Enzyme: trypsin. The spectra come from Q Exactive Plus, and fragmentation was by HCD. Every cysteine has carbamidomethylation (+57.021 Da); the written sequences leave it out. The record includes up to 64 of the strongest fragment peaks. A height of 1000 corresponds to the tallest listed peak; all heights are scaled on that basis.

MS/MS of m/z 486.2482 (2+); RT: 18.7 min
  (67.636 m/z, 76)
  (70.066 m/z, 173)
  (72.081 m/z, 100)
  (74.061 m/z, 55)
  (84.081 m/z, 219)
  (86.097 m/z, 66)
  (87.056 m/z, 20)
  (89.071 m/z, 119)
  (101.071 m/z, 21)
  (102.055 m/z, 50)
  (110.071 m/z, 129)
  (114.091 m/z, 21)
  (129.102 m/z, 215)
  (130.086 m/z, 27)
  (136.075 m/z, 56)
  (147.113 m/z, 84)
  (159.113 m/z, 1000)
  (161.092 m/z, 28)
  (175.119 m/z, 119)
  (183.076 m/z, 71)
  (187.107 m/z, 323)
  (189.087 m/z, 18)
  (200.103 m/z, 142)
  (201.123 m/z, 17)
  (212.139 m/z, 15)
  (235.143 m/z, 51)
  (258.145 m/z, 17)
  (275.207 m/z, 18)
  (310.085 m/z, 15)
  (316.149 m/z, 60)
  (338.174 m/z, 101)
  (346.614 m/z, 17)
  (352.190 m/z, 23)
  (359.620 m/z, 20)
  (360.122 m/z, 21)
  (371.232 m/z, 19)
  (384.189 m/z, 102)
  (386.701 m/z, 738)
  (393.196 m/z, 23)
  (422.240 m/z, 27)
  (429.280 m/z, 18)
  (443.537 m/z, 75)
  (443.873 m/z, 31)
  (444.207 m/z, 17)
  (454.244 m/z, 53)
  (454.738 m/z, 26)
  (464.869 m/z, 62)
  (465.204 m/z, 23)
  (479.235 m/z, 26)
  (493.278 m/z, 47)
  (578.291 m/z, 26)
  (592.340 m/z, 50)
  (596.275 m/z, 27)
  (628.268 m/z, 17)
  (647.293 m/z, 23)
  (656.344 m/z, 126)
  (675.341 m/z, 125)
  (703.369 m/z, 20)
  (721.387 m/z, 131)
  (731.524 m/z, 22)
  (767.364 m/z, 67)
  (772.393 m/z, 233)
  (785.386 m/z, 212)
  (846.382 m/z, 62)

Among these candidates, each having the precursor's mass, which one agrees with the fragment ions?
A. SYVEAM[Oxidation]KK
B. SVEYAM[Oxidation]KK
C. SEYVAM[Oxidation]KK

Result: B, SVEYAM[Oxidation]KK.

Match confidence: high, 99%
Peak identities:
159.113 → a2
187.107 → b2
84.081 → imm. K-NH3
129.102 → y1-H2O
785.386 → y6
721.387 → y6-CH4SO
656.344 → y5
384.189 → y6-H2O 2+
72.081 → imm. V
147.113 → y1
767.364 → y6-H2O
316.149 → b3
136.075 → imm. Y
454.244 → prec-CH4SO 2+
102.055 → imm. E
592.340 → y5-CH4SO
493.278 → y4
130.086 → y1-NH3
422.240 → y3
393.196 → y6 2+
275.207 → y2
429.280 → y4-CH4SO